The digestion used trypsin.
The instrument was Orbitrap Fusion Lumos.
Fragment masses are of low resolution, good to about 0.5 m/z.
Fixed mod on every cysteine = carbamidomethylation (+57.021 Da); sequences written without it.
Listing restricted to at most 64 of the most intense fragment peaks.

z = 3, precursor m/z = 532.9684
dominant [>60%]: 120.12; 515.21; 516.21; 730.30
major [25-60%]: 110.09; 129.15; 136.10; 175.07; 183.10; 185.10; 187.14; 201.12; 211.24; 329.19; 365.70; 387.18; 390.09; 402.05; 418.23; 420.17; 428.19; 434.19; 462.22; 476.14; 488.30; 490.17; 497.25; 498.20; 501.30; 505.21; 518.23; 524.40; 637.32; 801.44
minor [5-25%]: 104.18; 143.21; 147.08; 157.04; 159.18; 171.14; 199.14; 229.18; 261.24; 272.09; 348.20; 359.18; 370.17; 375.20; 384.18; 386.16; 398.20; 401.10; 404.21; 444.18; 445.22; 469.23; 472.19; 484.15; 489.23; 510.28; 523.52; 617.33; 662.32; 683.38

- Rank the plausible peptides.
  AAWLQIIAPDMLVR (very strong, 99%)

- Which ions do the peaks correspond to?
  imm(M) = 104.18, b2+ = 143.21, y1-H2O+ = 157.04, imm(W) = 159.18, y1+ = 175.07, b3+ = 329.19, y6++ = 365.70, y3-NH3+ = 370.17, y3+ = 387.18, y7++ = 401.10, b8++ = 434.19, y4+ = 518.23, b12++ = 662.32, b6+ = 683.38, y6+ = 730.30, y7+ = 801.44

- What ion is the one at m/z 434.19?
  m/z: 434.19 | Ion: b8++ | Description: the first 8 residues (AAWLQIIA), charge 2+

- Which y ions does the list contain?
  y1, y3, y4, y6 and y7.